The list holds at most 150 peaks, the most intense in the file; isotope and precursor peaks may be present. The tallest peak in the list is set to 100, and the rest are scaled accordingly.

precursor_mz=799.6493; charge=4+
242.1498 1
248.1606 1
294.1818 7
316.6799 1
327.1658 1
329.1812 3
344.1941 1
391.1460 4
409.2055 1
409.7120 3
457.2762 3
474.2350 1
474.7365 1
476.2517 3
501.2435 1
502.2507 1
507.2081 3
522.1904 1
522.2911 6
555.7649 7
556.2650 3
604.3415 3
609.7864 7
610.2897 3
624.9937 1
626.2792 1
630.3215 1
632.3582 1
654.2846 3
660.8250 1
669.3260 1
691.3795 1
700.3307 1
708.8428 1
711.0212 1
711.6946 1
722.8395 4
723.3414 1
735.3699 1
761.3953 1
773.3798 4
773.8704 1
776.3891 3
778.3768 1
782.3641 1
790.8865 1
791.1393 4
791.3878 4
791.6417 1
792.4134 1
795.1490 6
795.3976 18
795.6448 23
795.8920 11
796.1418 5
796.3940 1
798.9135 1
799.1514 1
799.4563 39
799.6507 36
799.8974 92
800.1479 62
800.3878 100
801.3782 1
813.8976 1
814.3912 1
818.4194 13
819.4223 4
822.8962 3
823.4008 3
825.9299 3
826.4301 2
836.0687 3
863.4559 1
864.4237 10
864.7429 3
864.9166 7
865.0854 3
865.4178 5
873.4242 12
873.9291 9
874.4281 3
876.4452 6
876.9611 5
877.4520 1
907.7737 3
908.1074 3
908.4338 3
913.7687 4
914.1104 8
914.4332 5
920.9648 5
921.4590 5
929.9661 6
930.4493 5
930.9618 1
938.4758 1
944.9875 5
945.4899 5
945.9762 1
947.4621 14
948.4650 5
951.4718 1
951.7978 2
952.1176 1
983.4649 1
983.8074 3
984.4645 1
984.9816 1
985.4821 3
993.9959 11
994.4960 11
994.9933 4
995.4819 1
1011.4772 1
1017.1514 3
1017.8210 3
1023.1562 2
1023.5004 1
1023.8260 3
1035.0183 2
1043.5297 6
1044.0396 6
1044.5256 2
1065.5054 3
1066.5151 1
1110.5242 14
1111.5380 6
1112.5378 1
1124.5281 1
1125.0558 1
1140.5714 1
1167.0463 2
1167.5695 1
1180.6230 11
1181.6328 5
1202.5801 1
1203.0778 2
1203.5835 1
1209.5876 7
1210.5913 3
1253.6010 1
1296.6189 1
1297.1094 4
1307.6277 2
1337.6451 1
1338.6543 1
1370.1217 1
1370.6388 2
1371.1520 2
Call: KSQIFSTASDNQHTVTIQVYEGERPMTK, confident, 99%
Calculated mass: 3194.5666 Da
Precursor mass error: +0.5 ppm
Matched intensity: 65%
Bonds covered: 23 of 27
Protein match: Endoplasmic reticulum chaperone BIP (PSYICH_LOCUS7878, A0A9P0CZ49)
Species: Psylliodes chrysocephalus
Order taken from the database: S2-Q3, S9-D10, N11-Q12, P25-M26
Peak labels: [(242.1498, "internal QI"), (248.1606, "y2"), (316.6799, "y5^2+"), (327.1658, "b3-NH3"), (329.1812, "internal SQI"), (344.1941, "b3"), (409.7120, "y7^2+"), (457.2762, "b4"), (474.2350, "y8^2+"), (474.7365, "y8^2+ isotope"), (476.2517, "y4"), (555.7649, "y9^2+"), (556.2650, "y9^2+ isotope"), (604.3415, "b5"), (630.3215, "y16^3+"), (632.3582, "y5"), (660.8250, "y11-NH3^2+"), (669.3260, "y11^2+"), (691.3795, "b6"), (711.0212, "y18^3+"), (722.8395, "b13^2+"), (723.3414, "b13^2+ isotope"), (761.3953, "y6"), (773.3798, "b14^2+"), (776.3891, "y13^2+"), (778.3768, "y20^3+"), (792.4134, "b7"), (795.1490, "prec-H2O^4+"), (795.3976, "prec-NH3^4+"), (795.6448, "prec-NH3^4+ isotope"), (795.8920, "prec-NH3^4+ 2nd isotope"), (796.1418, "prec-NH3^4+ 3rd isotope"), (799.6507, "prec^4+"), (799.8974, "prec^4+ isotope"), (800.1479, "prec^4+ 2nd isotope"), (801.3782, "y7-NH3"), (813.8976, "b15-H2O^2+"), (814.3912, "b15-NH3^2+"), (818.4194, "y7"), (819.4223, "y7 isotope"), (822.8962, "b15^2+"), (823.4008, "b15^2+ isotope"), (825.9299, "y14^2+"), (826.4301, "y14^2+ isotope"), (863.4559, "b8"), (864.4237, "b16-H2O^2+"), (864.7429, "y23^3+"), (873.4242, "b16^2+"), (873.9291, "b16^2+ isotope"), (874.4281, "b16^2+ 2nd isotope"), (876.4452, "y15^2+"), (913.7687, "y24^3+"), (914.1104, "y24^3+ isotope"), (920.9648, "b17-H2O^2+"), (921.4590, "b17-H2O^2+ isotope"), (929.9661, "b17^2+"), (930.4493, "y8-NH3"), (944.9875, "y16^2+"), (945.4899, "y16^2+ isotope"), (947.4621, "y8"), (948.4650, "y8 isotope"), (951.4718, "y25^3+"), (951.7978, "y25^3+ isotope"), (983.4649, "b26^3+"), (983.8074, "b26^3+ isotope"), (984.9816, "b18-H2O^2+"), (985.4821, "b18-NH3^2+"), (993.9959, "b18^2+"), (994.4960, "b18^2+ isotope"), (994.9933, "b18^2+ 2nd isotope"), (1017.1514, "b27^3+"), (1023.1562, "y27^3+"), (1035.0183, "b19-NH3^2+"), (1043.5297, "b19^2+"), (1044.0396, "b19^2+ isotope"), (1065.5054, "b10"), (1066.5151, "b10 isotope"), (1110.5242, "y9"), (1125.0558, "b20^2+"), (1167.0463, "y20^2+"), (1202.5801, "y21^2+"), (1203.0778, "y21^2+ isotope"), (1203.5835, "y21^2+ 2nd isotope"), (1209.5876, "y10"), (1210.5913, "y10 isotope"), (1296.6189, "y23^2+"), (1297.1094, "y23^2+ isotope"), (1307.6277, "b12"), (1337.6451, "y11"), (1338.6543, "y11 isotope")]

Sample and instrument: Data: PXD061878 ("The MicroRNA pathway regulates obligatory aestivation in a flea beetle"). Species: Psylliodes chrysocephalus. Sample details: material: whole body, adult females (pool of 4). Cleavage enzyme: trypsin. The measurements used Q Exactive as the mass spectrometer and HCD for fragmentation.